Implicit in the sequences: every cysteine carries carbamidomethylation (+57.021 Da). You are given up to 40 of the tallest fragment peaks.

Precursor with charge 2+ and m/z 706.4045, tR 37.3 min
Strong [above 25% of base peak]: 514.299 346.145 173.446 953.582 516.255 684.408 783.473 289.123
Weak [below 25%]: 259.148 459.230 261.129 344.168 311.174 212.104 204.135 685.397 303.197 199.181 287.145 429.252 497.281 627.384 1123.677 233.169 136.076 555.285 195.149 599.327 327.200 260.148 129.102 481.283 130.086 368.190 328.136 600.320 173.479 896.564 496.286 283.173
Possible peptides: {"[Formyl]-M[Oxidation]IGIGIVGLPNVGK": "90%"}
Molecular formula: C63H110N16O18S; Calculated monoisotopic mass: 1410.7905 Da; Error: +2.8 ppm; Explained intensity: 64%; Bonds covered: 9 of 13; Taxon: Fusobacterium nucleatum; Residues the ladder does not order: M1-I2, P10-V12, G13-K14
Ions assigned: 129.10 y1-H2O | 130.09 y1-NH3 | 204.14 y2 | 212.10 int. PN | 261.13 a2 | 289.12 b2 | 311.17 int. PNV | 328.14 b3-H2O | 346.15 b3 | 459.23 b4 | 514.30 y5 | 516.26 b5 | 627.38 y6 | 684.41 y7 | 783.47 y8 | 896.56 y9 | 953.58 y10 | 1123.68 y12

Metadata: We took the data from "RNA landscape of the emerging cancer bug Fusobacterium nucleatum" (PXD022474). Material from Fusobacterium nucleatum subsp. nucleatum ATCC 23726 was analysed. Sample details: strain: ATCC 23726. Proteins were digested with trypsin. Instrument used: Orbitrap Fusion. Fragmentation used: HCD.